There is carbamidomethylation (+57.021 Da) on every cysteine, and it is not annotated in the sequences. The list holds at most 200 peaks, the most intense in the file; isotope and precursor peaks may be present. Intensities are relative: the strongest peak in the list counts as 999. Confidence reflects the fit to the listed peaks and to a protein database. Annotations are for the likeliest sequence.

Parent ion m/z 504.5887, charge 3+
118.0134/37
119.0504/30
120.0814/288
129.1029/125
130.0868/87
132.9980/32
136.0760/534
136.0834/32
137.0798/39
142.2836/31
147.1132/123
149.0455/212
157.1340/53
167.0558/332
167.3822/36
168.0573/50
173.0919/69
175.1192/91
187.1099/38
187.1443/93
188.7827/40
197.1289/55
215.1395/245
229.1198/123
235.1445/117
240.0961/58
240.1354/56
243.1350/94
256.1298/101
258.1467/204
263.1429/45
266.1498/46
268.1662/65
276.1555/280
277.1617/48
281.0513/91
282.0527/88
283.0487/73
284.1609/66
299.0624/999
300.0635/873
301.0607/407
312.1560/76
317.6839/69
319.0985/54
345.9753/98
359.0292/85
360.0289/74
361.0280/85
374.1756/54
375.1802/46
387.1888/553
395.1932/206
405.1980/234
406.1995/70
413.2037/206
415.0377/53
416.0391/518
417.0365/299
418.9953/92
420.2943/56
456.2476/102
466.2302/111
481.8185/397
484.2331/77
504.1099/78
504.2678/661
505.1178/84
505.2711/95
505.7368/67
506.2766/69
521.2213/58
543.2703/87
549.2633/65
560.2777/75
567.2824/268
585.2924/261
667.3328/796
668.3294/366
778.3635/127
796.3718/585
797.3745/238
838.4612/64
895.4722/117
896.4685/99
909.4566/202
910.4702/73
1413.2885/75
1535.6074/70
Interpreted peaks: 147.1132 y(1), 276.1555 y(2), 405.1980 y(3), 667.3328 y(5), 796.3718 y(6), 909.4566 y(7), 129.1029 y(1)-H2O, 130.0868 y(1)-NH3, 258.1467 y(2)-H2O, 387.1888 y(3)-H2O, 778.3635 y(6)-H2O, 312.1560 b(3)-H2O, 413.2037 b(4)-H2O, 585.2924 b(6)-H2O, 406.1995 internal LEY, 521.2213 internal EYVE, 136.0760 immonium Y, 137.0798 immonium Y M+1, 277.1617 y(2) M+1, 797.3745 y(6) M+1
Top candidate: ESLTATLEYVEEK
Est. probability: 98%
PTMs: none
Elemental formula: C66H106N14O26
Theoretical neutral mass: 1510.7403 Da
Precursor mass error: +2.6 ppm
Share of listed intensity explained: 33%
Measured neutral mass: 1510.744 Da

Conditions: The origin of the sample is Homo sapiens. Cleavage enzyme: trypsin. The experiment used HCD for fragmentation.